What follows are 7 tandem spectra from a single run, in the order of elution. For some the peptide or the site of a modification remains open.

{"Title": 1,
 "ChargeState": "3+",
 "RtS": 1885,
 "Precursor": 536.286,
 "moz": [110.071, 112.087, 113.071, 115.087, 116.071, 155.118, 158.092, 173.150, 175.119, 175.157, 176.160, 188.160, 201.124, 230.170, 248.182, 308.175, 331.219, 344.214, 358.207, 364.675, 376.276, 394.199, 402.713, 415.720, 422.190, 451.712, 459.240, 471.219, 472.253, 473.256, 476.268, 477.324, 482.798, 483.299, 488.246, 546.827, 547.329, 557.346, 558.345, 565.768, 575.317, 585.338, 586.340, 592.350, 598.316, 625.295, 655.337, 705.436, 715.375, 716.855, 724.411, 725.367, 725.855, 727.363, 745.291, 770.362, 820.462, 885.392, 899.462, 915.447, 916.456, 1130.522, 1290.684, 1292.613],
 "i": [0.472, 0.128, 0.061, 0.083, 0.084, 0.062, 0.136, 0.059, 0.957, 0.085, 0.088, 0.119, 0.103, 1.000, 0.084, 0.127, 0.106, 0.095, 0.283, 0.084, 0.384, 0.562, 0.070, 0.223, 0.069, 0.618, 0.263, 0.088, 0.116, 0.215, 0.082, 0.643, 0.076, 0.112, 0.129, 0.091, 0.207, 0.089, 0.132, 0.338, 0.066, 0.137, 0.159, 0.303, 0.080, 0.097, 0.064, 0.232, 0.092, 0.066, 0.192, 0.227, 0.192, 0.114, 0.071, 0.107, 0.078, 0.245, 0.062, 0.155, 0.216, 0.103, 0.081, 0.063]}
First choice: [+229.1629]-NDRGN[+0.9840]DLDTK[+229.1629]
Est. probability: 99%
Calculated mass: 1605.8364 Da | Matched intensity: 46% | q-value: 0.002
Matched peaks: 112.087 (R-NH3 immonium) | 230.170 (whole tag) | 308.175 (b3 2+) | 344.214 (b1) | 376.276 (y1) | 394.199 (b5 2+) | 451.712 (b6 2+) | 459.240 (b2) | 477.324 (y2) | 488.246 (y7-NH3 2+) | 565.768 (b8 2+) | 592.350 (y3) | 598.316 (b3-NH3) | 655.337 (b4-NH3) | 705.436 (y4) | 770.362 (b5-NH3) | 820.462 (y5) | 885.392 (b6-NH3) | 1130.522 (b8)

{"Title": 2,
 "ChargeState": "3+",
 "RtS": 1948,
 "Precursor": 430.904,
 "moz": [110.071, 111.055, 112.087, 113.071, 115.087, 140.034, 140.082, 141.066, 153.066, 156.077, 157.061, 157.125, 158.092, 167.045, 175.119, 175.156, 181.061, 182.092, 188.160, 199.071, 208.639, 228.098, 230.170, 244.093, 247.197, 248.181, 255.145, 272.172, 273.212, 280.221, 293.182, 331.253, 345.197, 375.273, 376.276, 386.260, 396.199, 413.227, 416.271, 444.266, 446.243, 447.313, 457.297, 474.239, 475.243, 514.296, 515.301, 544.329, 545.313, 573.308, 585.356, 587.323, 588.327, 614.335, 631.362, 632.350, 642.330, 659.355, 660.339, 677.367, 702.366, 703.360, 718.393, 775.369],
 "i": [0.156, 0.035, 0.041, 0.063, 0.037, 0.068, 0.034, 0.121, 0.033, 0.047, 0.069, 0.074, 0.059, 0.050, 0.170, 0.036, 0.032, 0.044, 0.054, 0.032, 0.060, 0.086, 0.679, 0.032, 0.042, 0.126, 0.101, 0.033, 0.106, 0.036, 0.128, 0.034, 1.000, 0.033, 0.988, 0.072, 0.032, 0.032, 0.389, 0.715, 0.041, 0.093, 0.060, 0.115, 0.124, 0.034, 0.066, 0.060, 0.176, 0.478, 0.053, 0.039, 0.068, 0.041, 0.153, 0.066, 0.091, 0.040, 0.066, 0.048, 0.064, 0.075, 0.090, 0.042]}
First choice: [+229.1629]-DVESDS[-18.0106]AK[+229.1629]
Est. probability: 80%
Next best: [+229.1629]-DVESD[-18.0106]SAK[+229.1629] (confidence 10%)
Matched peaks, taking the likeliest candidate: 113.071 (int. S[-18.0106]A-CO) | 141.066 (int. S[-18.0106]A) | 230.170 (whole tag) | 345.197 (b1) | 376.276 (y1) | 416.271 (a2) | 444.266 (b2) | 447.313 (y2) | 545.313 (a3) | 573.308 (b3) | 614.335 (y4-NH3) | 631.362 (y4) | 642.330 (b4-H2O) | 660.339 (b4) | 718.393 (y5) | 775.369 (b5)

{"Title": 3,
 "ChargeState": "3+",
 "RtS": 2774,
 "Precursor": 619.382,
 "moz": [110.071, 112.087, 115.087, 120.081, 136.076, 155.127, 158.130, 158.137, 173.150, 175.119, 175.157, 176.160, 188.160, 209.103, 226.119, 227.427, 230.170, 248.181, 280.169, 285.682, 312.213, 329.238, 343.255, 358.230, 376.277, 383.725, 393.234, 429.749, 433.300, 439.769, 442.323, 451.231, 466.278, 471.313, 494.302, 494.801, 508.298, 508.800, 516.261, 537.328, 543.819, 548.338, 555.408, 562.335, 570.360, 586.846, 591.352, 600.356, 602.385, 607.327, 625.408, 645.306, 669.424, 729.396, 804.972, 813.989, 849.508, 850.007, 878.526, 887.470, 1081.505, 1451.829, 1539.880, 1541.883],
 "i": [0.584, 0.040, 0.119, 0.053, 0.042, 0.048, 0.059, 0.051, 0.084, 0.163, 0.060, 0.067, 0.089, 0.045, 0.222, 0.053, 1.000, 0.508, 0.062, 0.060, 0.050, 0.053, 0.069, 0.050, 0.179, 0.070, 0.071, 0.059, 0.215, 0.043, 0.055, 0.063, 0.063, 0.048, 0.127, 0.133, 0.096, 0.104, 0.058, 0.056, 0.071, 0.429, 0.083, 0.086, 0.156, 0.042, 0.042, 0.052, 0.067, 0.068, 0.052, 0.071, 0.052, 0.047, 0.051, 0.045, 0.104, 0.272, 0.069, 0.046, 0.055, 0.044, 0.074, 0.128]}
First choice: [+229.1629]-VILHGEHAVVHGK[+229.1629] isolated at M+2
Est. probability: 99%
Calculated mass: 1853.1041 Da | Matched intensity: 39% | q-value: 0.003
Matched peaks: 110.071 (H immonium) | 230.170 (whole tag) | 285.682 (y3 2+) | 329.238 (b1) | 376.277 (y1) | 433.300 (y2) | 439.769 (b6 2+) | 442.323 (b2) | 508.298 (b7 2+) | 508.800 (b7 2+ isotope) | 543.819 (b8 2+) | 555.408 (b3) | 570.360 (y3) | 669.424 (y4) | 878.526 (b6)

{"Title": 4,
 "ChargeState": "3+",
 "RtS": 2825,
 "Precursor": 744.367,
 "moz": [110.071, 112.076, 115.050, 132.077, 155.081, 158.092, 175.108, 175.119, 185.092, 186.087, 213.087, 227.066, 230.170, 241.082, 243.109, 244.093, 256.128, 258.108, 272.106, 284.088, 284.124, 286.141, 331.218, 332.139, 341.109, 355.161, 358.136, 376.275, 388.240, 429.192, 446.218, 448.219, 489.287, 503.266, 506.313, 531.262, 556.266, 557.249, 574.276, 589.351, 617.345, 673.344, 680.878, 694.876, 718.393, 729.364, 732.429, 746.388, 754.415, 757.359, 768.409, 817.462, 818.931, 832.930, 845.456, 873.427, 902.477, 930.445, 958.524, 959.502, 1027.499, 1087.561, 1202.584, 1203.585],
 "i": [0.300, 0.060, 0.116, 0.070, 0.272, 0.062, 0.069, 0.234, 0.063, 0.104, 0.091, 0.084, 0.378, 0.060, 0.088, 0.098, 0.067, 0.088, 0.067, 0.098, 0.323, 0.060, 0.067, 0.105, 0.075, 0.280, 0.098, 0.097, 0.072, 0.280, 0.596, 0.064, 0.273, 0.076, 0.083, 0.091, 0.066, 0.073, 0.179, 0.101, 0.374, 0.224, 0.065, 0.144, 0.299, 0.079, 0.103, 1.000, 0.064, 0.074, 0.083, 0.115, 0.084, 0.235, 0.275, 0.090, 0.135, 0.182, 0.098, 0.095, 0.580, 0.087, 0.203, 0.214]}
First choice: [+229.1629]-TGTQEVGGQDPGEAVQPC[+71.0371]R isolated at M+2
Est. probability: 90%
Matched peaks: 115.050 (int. GG) | 155.081 (int. PG) | 158.092 (y1-NH3) | 175.119 (y1) | 185.092 (int. DP-CO) | 186.087 (int. GQ) | 213.087 (int. DP) | 230.170 (whole tag) | 243.109 (int. GGQ) | 244.093 (int. QD) | 258.108 (int. QE) | 272.106 (int. PC[+71.0371]) | 284.124 (int. PGE) | 286.141 (int. EVG) | 331.218 (b1) | 332.139 (y2-NH3) | 355.161 (int. PGEA) | 358.136 (int. GGQD) | 388.240 (b2) | 429.192 (y3-NH3) | 446.218 (y3) | 489.287 (b3) | 556.266 (y4-H2O) | 557.249 (y4-NH3) | 574.276 (y4) | 589.351 (a4) | 617.345 (b4) | 673.344 (y5) | 718.393 (a5) | 729.364 (b5-NH3) | 746.388 (b5) | 817.462 (a6) | 845.456 (b6) | 873.427 (y7) | 902.477 (b7) | 930.445 (y8) | 959.502 (b8) | 1027.499 (y9) | 1087.561 (b9) | 1202.584 (b10) | 1203.585 (b10 isotope)

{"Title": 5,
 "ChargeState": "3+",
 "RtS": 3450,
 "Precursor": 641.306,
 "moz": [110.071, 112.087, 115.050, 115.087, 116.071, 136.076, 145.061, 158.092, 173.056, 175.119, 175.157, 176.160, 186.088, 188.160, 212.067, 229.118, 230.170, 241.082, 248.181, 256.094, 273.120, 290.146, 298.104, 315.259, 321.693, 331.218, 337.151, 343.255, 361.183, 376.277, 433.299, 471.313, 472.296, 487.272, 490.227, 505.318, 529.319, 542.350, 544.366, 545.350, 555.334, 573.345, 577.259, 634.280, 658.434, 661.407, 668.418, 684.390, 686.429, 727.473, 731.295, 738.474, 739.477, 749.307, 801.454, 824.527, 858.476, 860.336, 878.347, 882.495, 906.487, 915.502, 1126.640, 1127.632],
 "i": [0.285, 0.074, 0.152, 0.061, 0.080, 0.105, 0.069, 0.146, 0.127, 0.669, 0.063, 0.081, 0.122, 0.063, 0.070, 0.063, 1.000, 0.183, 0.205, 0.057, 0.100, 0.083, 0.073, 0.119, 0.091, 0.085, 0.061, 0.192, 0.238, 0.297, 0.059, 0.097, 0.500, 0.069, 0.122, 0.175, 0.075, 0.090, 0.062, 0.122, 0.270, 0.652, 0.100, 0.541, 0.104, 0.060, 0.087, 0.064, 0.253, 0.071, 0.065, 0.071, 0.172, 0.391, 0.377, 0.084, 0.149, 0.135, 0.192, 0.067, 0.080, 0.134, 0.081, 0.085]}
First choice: [+229.1629]-LETLDGGQEDGSEADR isolated at M+1
Est. probability: 99%
Calculated mass: 1919.8911 Da | Matched intensity: 69% | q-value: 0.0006
Matched peaks: 112.087 (R-NH3 immonium) | 115.050 (int. GG) | 145.061 (int. GS) | 158.092 (y1-NH3) | 173.056 (int. DG) | 175.119 (y1) | 186.088 (int. GQ) | 229.118 (int. LD) | 230.170 (whole tag) | 273.120 (y2-NH3) | 290.146 (y2) | 315.259 (a1) | 343.255 (b1) | 361.183 (y3) | 472.296 (b2) | 490.227 (y4) | 545.350 (a3) | 555.334 (b3-H2O) | 573.345 (b3) | 577.259 (y5) | 634.280 (y6) | 658.434 (a4) | 668.418 (b4-H2O) | 686.429 (b4) | 731.295 (y7-H2O) | 749.307 (y7) | 801.454 (b5) | 858.476 (b6) | 860.336 (y8-H2O) | 878.347 (y8) | 915.502 (b7)

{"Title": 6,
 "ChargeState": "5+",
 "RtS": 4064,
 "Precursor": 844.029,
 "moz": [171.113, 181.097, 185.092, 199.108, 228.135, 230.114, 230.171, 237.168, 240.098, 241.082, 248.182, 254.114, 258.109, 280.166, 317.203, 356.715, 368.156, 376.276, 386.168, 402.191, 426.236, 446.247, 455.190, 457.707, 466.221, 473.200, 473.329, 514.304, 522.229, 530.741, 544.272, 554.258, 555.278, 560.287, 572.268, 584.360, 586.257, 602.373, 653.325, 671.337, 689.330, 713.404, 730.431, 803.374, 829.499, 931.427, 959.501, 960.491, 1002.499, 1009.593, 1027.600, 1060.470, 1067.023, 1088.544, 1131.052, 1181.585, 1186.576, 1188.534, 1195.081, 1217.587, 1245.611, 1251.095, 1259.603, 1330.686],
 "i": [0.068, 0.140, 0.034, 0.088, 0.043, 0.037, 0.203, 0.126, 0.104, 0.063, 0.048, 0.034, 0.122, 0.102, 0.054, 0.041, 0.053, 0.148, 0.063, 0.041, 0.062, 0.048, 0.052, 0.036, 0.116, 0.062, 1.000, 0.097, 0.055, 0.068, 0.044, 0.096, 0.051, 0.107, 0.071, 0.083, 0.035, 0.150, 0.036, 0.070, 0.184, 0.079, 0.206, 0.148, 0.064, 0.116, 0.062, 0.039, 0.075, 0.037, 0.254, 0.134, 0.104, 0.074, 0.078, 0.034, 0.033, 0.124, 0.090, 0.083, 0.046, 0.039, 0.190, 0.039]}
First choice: [+229.1629]-SENENQEQIEESK[+229.1629]EQQEPSSGGSVVPTVQEPK[+229.1629] isolated at M+1
Est. probability: 99%
Calculated mass: 4214.1071 Da | Matched intensity: 79% | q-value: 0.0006
Matched peaks: 171.113 (int. PT-CO) | 181.097 (int. PT-H2O) | 185.092 (int. PS) | 199.108 (int. PT) | 228.135 (int. VQ) | 230.114 (int. QE-CO) | 230.171 (whole tag) | 237.168 (y2 2+) | 240.098 (int. QE-H2O) | 258.109 (int. QE) | 317.203 (b1) | 356.715 (y4-H2O 2+) | 368.156 (int. QEQ-H2O) | 376.276 (y1) | 386.168 (int. QEQ) | 426.236 (int. PTVQ) | 446.247 (b2) | 473.200 (int. PSSGGS) | 473.329 (y2) | 514.304 (y7 2+) | 555.278 (int. PTVQE) | 560.287 (b3) | 584.360 (y3-H2O) | 602.373 (y3) | 689.330 (b4) | 713.404 (y4-NH3) | 730.431 (y4) | 803.374 (b5) | 829.499 (y5) | 931.427 (b6) | 1002.499 (b13 2+) | 1009.593 (y7-H2O) | 1027.600 (y7) | 1060.470 (b7) | 1067.023 (b14 2+) | 1131.052 (b15 2+) | 1186.576 (b16-NH3 2+) | 1188.534 (b8) | 1195.081 (b16 2+) | 1251.095 (b17-NH3 2+) | 1259.603 (b17 2+)

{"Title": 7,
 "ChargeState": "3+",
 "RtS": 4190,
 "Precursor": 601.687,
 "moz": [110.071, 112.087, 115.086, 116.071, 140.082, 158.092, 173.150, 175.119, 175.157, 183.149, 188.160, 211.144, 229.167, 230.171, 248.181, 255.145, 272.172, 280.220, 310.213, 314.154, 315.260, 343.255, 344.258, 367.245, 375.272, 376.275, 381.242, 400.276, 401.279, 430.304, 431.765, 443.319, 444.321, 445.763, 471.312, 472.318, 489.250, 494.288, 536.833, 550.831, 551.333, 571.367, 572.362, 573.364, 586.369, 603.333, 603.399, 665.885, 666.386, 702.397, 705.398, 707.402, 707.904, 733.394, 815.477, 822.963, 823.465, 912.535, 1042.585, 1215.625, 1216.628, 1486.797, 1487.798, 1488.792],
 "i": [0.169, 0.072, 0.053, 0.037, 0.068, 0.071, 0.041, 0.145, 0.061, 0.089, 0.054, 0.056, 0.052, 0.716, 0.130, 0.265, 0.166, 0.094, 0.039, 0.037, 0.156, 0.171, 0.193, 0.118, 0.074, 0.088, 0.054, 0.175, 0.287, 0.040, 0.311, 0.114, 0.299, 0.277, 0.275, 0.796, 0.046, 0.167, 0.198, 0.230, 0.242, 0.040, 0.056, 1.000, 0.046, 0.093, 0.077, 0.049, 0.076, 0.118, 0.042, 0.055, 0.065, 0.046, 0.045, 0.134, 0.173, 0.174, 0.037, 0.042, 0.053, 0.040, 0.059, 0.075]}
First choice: [+229.1629]-K[+229.1629]C[+71.0371]EPIVMTVPR isolated at M+1
Est. probability: 90%
Matched peaks: 112.087 (R-NH3 immonium) | 158.092 (y1-NH3) | 175.119 (y1) | 230.171 (whole tag) | 255.145 (y2-NH3) | 272.172 (y2) | 310.213 (int. PIV) | 381.242 (b2 2+) | 445.763 (b3 2+) | 494.288 (b4 2+) | 550.831 (b5 2+) | 551.333 (b5 2+ isotope) | 603.333 (y5) | 665.885 (b7 2+) | 666.386 (b7 2+ isotope) | 702.397 (y6) | 707.402 (b8-H2O 2+) | 707.904 (b8-H2O 2+ isotope) | 815.477 (y7) | 912.535 (y8) | 1215.625 (y10) | 1216.628 (y10 isotope)

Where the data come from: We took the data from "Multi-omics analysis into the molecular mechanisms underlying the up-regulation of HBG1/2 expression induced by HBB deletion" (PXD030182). Derived from Homo sapiens. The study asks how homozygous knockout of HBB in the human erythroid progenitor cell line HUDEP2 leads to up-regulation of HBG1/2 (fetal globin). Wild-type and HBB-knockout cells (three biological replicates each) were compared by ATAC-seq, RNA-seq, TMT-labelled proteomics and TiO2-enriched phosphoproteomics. FASP trypsin digestion, 6-plex TMT labelling, HPLC peptide fractionation, TiO2 phosphopeptide enrichment; nano-LC (EASY-nLC 1000) C18 gradient with formic acid/acetonitrile, Orbitrap Exploris 480, DDA top-15 HCD. Experimental condition: strain: HUDEP2; material: cells; mixed conditions: wild type and HBB knockout. Protein digestion was performed with trypsin. Acquired with HCD fragmentation.